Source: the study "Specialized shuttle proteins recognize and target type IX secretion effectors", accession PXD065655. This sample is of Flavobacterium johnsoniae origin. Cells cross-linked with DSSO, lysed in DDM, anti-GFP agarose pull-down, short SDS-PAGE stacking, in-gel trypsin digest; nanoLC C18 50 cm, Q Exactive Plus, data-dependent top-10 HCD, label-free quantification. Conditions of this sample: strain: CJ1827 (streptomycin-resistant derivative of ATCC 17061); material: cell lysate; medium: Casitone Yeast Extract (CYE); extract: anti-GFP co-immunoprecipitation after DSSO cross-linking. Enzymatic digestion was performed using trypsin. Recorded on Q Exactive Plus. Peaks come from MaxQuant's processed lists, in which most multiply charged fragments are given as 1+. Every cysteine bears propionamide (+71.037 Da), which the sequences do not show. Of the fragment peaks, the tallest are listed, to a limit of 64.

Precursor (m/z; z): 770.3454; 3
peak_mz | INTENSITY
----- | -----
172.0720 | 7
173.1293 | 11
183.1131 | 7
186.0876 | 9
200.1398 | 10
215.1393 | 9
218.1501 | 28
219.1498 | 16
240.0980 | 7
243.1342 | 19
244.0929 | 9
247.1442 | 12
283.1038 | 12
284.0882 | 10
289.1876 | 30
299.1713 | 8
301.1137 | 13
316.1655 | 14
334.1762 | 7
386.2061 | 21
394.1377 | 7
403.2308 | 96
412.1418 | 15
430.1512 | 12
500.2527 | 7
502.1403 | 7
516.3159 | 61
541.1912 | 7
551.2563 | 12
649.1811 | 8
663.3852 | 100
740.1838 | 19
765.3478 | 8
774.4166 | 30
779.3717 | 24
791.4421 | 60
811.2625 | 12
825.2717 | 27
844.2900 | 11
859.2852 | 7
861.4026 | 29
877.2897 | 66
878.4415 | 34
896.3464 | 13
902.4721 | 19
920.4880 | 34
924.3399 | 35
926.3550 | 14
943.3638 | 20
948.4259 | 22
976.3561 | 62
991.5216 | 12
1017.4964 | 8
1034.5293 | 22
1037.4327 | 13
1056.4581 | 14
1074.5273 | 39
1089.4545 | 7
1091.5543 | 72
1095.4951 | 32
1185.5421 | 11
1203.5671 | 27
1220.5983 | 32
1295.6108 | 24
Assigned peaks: 244.0929 b2; 861.4026 y15^2
Suggested sequence: ENENTADM[Oxidation]AVYIDEVSDHLK, very low